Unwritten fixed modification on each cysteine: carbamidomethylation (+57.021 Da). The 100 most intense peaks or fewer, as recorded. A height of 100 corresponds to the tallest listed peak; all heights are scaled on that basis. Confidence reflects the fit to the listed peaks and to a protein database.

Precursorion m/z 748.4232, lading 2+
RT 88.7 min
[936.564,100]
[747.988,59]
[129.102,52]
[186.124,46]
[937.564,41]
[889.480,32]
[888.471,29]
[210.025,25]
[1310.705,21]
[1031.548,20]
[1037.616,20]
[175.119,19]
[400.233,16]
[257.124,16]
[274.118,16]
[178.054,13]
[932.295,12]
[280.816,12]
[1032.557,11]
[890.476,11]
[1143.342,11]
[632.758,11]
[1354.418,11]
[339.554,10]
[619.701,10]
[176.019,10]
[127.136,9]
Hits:
1. GKSWTPVLQVPQR, probability 0.90
Calculated mass: 1494.8307 Da; Precursor mass error: +0.8 ppm; Cleavages seen: 5 of 12; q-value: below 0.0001; Protein: Uncharacterized protein (LtaPh_0801200, A0A640KAH6); Position in protein: 211-223; Stretches of unproven order: G1-K2, S3-W4, P6-V10, P11-Q12
Annotated peaks: {"936.564": "y8+", "186.124": "b2+", "937.564": "y8+ isotope", "1310.705": "y11+", "1037.616": "y9+", "175.119": "y1+", "400.233": "y3+", "274.118": "SW internal"}

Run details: Organisms in this study: Leishmania tarentolae and Trypanosoma cruzi cruzi. The peptides come from proteins digested with trypsin. Mass spectrometer: Q Exactive.